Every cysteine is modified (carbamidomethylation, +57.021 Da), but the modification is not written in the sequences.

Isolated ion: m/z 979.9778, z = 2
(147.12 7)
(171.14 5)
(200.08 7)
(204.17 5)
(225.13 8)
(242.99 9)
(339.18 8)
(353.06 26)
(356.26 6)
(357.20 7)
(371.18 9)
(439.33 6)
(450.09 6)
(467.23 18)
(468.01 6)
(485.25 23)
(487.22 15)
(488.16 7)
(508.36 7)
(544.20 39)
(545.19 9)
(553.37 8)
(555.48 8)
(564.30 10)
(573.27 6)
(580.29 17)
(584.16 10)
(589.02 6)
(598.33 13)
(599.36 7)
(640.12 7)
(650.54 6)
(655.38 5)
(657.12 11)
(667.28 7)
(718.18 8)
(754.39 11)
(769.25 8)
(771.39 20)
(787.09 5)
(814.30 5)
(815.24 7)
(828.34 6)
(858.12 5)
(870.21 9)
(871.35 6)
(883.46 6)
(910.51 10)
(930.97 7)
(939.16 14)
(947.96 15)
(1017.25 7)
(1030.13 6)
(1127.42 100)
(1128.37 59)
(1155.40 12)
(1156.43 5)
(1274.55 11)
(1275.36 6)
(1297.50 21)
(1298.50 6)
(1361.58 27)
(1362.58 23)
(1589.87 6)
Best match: ELQNISM(ox)PCVNIGPWGK (0.99)
PTMs: oxidation on M7; Theoretical neutral mass: 1957.9390 Da; Mass error: +1.0 ppm; Matched intensity: 63%; Bonds covered: 11 of 16; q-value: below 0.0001; Protein: Peptidase, M20/M25/M40 family (HMPREF0389_01356, D6GTB8); Location: 499-515; Measured neutral mass: 1957.941 Da; Residues the ladder does not order: E1-L2, P8-V10, N11-I12, P14-W15
Peak assignments:
147.12  y1
204.17  y2
487.22  y4
544.20  y5
771.39  y7
1127.42  y10
564.30  y10 2+
1274.55  y11
1361.58  y12
242.99  b2
371.18  b3
485.25  b4
598.33  b5
754.39  y7-NH3
225.13  b2-H2O
353.06  b3-H2O
467.23  b4-H2O
580.29  b5-H2O
667.28  b6-H2O
814.30  b7-H2O
815.24  b7-NH3
545.19  y5 13C
599.36  b5 13C
1128.37  y10 13C
1275.36  y11 13C
1362.58  y12 13C

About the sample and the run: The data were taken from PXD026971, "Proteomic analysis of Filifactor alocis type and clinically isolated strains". This one is from Filifactor alocis. The sample: material: cells; medium: fastidious anaerobe agar; time: 3 days; extract: tryptic digest (PreOmics iST). Enzymatic digestion was performed using trypsin. Run on Orbitrap Fusion, fragmented with HCD. Fragments were measured at unit resolution, so match them within 0.5 m/z.